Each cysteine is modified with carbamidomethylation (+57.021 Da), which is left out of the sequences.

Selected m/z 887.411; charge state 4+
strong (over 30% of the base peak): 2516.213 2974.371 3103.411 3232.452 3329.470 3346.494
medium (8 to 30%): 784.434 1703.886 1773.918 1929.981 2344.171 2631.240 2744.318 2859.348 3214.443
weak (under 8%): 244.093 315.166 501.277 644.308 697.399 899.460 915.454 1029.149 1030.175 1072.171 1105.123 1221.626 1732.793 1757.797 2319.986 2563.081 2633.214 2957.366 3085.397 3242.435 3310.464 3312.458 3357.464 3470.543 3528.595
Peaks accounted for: {"501.28": "y4", "697.40": "y6", "784.43": "y7", "899.46": "y8", "1221.63": "y11", "1703.89": "y15", "1929.98": "y17", "2344.17": "y20", "2516.21": "y22", "2631.24": "y23", "2744.32": "y24", "915.45": "y24(3+)", "2859.35": "y25", "2974.37": "y26", "3103.41": "y27", "3232.45": "y28", "3346.49": "y29", "315.17": "b3", "2957.37": "y26-NH3", "3085.40": "y27-H2O", "3214.44": "y28-H2O", "3329.47": "y29-NH3", "244.09": "internal NE"}
Top candidate: SLNEEDDIDGDREEPETRPQPPQDSPVTQPR
Match probability: 0.99
PTMs: none
Elemental formula: C145H228N44O60
Monoisotopic mass: 3545.6142 Da
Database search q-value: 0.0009
Protein's organism: Sordaria macrospora

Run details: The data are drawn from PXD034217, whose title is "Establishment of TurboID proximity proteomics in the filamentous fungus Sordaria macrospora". Derived from Sordaria macrospora. Sample conditions: material: mycelium; medium: Sordaria Westergaard's medium with 50 nM biotin and 40 mg/L arginine; time: 4 days growth; treatment: biotin boost 10 µM, 30 min; extract: biotin affinity purification (Strep-Tactin). Protease: trypsin. The mass spectrometer used for acquisition was Q Exactive HF. Processing: isotope clusters collapsed and converted to charge 1; other peaks left as measured.